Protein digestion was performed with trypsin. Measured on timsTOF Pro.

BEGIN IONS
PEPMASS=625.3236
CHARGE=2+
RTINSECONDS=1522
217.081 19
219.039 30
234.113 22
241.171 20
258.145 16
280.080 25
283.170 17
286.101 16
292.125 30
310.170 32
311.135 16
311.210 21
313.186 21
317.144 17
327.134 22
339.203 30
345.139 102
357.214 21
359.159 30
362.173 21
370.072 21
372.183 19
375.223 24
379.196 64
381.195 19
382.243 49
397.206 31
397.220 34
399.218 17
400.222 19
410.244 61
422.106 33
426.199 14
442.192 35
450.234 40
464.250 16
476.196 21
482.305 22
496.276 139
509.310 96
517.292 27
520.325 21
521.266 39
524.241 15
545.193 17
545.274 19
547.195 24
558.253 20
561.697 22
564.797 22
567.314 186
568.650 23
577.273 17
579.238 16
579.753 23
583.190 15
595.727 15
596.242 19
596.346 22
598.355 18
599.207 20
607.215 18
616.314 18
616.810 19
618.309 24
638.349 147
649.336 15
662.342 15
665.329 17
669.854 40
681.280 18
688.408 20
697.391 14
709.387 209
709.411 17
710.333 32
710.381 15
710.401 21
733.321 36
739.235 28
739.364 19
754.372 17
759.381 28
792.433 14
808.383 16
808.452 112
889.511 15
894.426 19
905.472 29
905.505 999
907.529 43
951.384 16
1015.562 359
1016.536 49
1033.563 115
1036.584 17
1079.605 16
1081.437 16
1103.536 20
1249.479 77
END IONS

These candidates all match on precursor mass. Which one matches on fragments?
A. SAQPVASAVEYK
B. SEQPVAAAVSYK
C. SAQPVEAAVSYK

Choice B, SEQPVAAAVSYK.

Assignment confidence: confident
Explained peaks: 217.081 b2, 258.145 internal AVS, 313.186 internal VAAA, 317.144 a3, 339.203 internal PVAA, 345.139 b3, 379.196 y3-18, 397.206 y3, 442.192 b4, 496.276 y4, 509.310 internal PVAAAV, 517.292 y10^2, 567.314 y5, 616.314 p-18^2, 616.810 p-17^2, 638.349 y6, 665.329 b7-18, 709.387 y7, 754.372 b8, 808.452 y8, 905.505 y9, 1015.562 y10-18, 1016.536 y10-17, 1033.563 y10, 1103.536 b11